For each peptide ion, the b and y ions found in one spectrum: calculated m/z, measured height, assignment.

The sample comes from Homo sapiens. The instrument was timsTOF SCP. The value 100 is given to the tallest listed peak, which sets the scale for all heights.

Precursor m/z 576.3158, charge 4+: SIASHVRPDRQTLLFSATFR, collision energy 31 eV
272.160=65 = b3; 291.156=19 = y5 2+; 322.187=22 = y2; 376.214=43 = b7 2+; 421.232=74 = y7 2+; 423.235=29 = y3
494.272=49 = y4; 581.304=100 = y5; 595.320=37 = b6; 624.334=69 = b11 2+; 670.378=52 = y11 2+; 728.373=61 = y6
731.400=54 = b13 2+; 776.418=44 = y13 2+; 787.942=70 = b14 2+; 841.457=42 = y7; 861.476=53 = b15 2+; 1055.588=18 = y9

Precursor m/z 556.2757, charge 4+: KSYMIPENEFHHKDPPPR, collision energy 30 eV
272.172=13 = y2; 312.165=11 = b5 2+; 369.224=25 = y3; 379.198=7 = b3; 423.733=14 = y7 2+; 466.277=100 = y4
482.234=3 = b8 2+; 492.262=16 = y8 2+; 510.238=16 = b4; 581.304=4 = y5; 623.322=16 = b5; 687.339=4 = y11 2+
709.399=5 = y6; 720.375=6 = b6; 751.860=15 = y12 2+; 800.387=6 = y13 2+; 821.396=1 = b13 2+; 846.458=3 = y7
849.417=6 = b7; 922.449=9 = y15 2+; 983.517=3 = y8

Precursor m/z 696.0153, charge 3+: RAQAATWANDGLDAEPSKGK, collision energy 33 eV
356.204=22 = b3; 419.261=53 = y4; 427.241=83 = b4; 498.278=43 = b5; 516.314=75 = y5; 571.771=100 = b11 2+
599.326=78 = b6; 645.357=75 = y6; 716.394=84 = y7; 785.405=47 = b7; 785.866=55 = b15 2+; 831.421=73 = y8
856.442=33 = b8; 865.921=64 = y17 2+; 1001.526=22 = y10

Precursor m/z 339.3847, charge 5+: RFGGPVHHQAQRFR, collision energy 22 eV
304.177=78 = b2; 322.187=100 = y2; 361.198=63 = b3; 418.220=28 = b4; 471.754=83 = y7 2+; 540.284=96 = y8 2+
544.281=61 = b10 2+; 589.818=79 = y9 2+; 677.384=86 = y5; 805.443=37 = y6

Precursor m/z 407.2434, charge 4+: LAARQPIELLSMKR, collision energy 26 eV
434.254=52 = y3; 440.256=62 = b8 2+; 495.294=40 = y8 2+; 521.286=100 = y4; 540.325=84 = b5; 634.370=56 = y5
637.378=11 = b6; 747.455=71 = y6; 876.497=18 = y7

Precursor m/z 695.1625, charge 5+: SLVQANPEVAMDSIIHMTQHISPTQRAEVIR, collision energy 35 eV
201.123=41 = b2; 300.192=95 = b3; 387.271=75 = y3; 428.250=44 = b4; 486.783=97 = y8 2+; 499.287=77 = b5
516.314=26 = y4; 578.825=37 = y10 2+; 587.351=49 = y5; 613.330=56 = b6; 635.367=98 = y11 2+; 703.897=48 = y12 2+
710.383=75 = b7; 743.452=10 = y6; 767.926=94 = y13 2+; 818.450=62 = y14 2+; 839.426=58 = b8; 883.970=44 = y15 2+
938.494=40 = b9; 952.500=100 = y16 2+; 1009.042=54 = y17 2+; 1009.531=66 = b10; 1109.100=18 = y19 2+; 1250.620=24 = b23 2+

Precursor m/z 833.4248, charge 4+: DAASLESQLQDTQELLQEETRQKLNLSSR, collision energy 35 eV
258.108=65 = b3; 345.140=98 = b4; 349.183=85 = y3; 458.225=55 = b5; 551.328=63 = y9 2+; 576.310=36 = y5
587.267=52 = b6; 601.852=100 = y10 2+; 666.373=44 = y11 2+; 674.299=42 = b7; 689.394=50 = y6; 730.894=67 = y12 2+
794.924=55 = y13 2+; 802.358=35 = b8; 851.466=27 = y14 2+; 908.008=43 = y15 2+; 915.442=35 = b9; 972.529=57 = y16 2+
1087.082=64 = y18 2+; 1144.596=55 = y19 2+; 1208.625=50 = y20 2+; 1265.167=56 = y21 2+

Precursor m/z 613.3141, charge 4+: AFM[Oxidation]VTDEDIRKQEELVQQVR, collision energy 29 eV
219.113=56 = b2; 315.190=66 = y5 2+; 366.148=40 = b3; 402.246=43 = y3; 465.217=50 = b4; 530.305=100 = y4
628.852=50 = y10 2+; 629.373=48 = y5; 742.457=37 = y6; 763.444=73 = y12 2+; 885.479=50 = y14 2+; 942.992=67 = y15 2+
993.516=84 = y16 2+; 1000.542=54 = y8

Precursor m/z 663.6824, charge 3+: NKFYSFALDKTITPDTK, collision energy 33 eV
243.145=44 = b2; 248.160=71 = y2; 363.187=46 = y3; 390.214=74 = b3; 460.240=100 = y4; 553.277=60 = b4
561.288=87 = y5; 566.316=88 = y10 2+; 601.835=99 = y11 2+; 607.814=71 = b10 2+; 640.309=38 = b5; 658.338=66 = b11 2+
674.372=61 = y6; 675.369=31 = y12 2+; 718.885=37 = y13 2+; 765.404=37 = b13 2+; 775.420=35 = y7; 787.377=42 = b6
800.417=49 = y14 2+; 858.414=16 = b7; 871.443=39 = b15 2+; 873.951=54 = y15 2+; 903.515=36 = y8; 1018.542=43 = y9
1202.663=39 = y11

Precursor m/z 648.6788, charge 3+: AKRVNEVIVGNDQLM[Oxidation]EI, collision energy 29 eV
356.240=21 = b3; 408.180=52 = y3; 455.777=100 = b8 2+; 505.311=70 = b9 2+; 521.264=39 = y4; 590.844=55 = b11 2+
712.386=62 = b13 2+; 768.928=41 = b14 2+; 797.463=41 = b7; 842.446=51 = b15 2+; 910.547=47 = b8; 935.414=22 = y8

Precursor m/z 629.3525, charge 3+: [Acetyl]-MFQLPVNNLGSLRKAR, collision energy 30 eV
321.127=16 = b2; 374.251=30 = y3; 394.248=22 = y7 2+; 449.185=33 = b3; 507.812=9 = y9 2+; 562.269=14 = b4
564.833=31 = y10 2+; 614.368=20 = y11 2+; 662.894=100 = y12 2+; 719.436=42 = y13 2+; 783.465=38 = y14 2+; 857.000=22 = y15 2+

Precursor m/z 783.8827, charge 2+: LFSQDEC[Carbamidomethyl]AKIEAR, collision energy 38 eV
261.160=62 = b2; 616.378=100 = y5; 687.415=79 = y6; 847.445=40 = y7; 976.488=62 = y8

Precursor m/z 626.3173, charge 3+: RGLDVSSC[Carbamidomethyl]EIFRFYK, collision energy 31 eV
310.176=53 = y2; 327.214=9 = b3; 358.190=34 = b7 2+; 437.253=63 = y6 2+; 442.241=84 = b4; 457.245=100 = y3
501.774=47 = y7 2+; 502.727=35 = b9 2+; 541.309=73 = b5; 559.269=26 = b10 2+; 581.789=76 = y8 2+; 613.346=82 = y4
625.305=46 = y9 2+; 628.341=54 = b6; 710.854=18 = b12 2+; 715.373=37 = b7; 760.414=64 = y5; 784.388=42 = b13 2+
865.920=47 = b14 2+; 873.498=50 = y6; 875.404=39 = b8; 1002.541=19 = y7; 1004.447=15 = b9; 1162.571=8 = y8

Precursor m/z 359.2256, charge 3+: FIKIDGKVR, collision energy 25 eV
274.187=36 = y2; 402.282=36 = y3; 408.259=34 = y7 2+; 459.304=100 = y4; 574.331=94 = y5; 617.366=55 = b5
687.415=55 = y6; 815.510=33 = y7